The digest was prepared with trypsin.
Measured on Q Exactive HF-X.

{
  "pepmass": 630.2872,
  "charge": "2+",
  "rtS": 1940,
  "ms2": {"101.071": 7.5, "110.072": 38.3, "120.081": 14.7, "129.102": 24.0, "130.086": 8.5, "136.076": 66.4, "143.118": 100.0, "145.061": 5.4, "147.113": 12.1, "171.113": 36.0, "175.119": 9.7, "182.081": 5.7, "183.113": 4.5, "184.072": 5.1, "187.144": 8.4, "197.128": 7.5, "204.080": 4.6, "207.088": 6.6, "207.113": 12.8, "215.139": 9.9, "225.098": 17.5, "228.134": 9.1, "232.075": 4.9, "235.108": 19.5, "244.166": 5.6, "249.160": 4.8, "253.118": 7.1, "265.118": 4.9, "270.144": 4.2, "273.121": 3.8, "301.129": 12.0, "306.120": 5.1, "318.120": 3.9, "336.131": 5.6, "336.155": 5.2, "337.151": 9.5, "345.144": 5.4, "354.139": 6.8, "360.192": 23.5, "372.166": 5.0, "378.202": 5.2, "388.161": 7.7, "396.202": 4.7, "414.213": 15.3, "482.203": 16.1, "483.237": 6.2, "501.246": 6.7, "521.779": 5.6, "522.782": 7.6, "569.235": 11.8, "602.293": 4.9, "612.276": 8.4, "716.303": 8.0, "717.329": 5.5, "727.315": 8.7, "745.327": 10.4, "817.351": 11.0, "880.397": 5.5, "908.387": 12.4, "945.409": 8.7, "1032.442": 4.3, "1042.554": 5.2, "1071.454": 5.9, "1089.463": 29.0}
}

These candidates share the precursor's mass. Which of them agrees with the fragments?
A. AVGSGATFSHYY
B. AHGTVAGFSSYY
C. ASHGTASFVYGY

A fits best. The b and y ion matches total 11 for A, 2 for B and 2 for C.

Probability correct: 99%
Fragment assignments:
110.072 → imm H
120.081 → imm F
136.076 → imm Y
143.118 → a_2
145.061 → internal-GS
171.113 → b_2
182.081 → y_1
207.088 → internal-SH-H2O
207.113 → internal-FS-CO
225.098 → internal-SH
228.134 → b_3
235.108 → internal-FS
273.121 → internal-GSGA
301.129 → internal-HY
336.155 → internal-TFS
345.144 → y_2
372.166 → internal-FSH
388.161 → internal-SHY
482.203 → y_3
569.235 → y_4
716.303 → y_5
817.351 → y_6
945.409 → y_8
1032.442 → y_9
1071.454 → y_10-H2O
1089.463 → y_10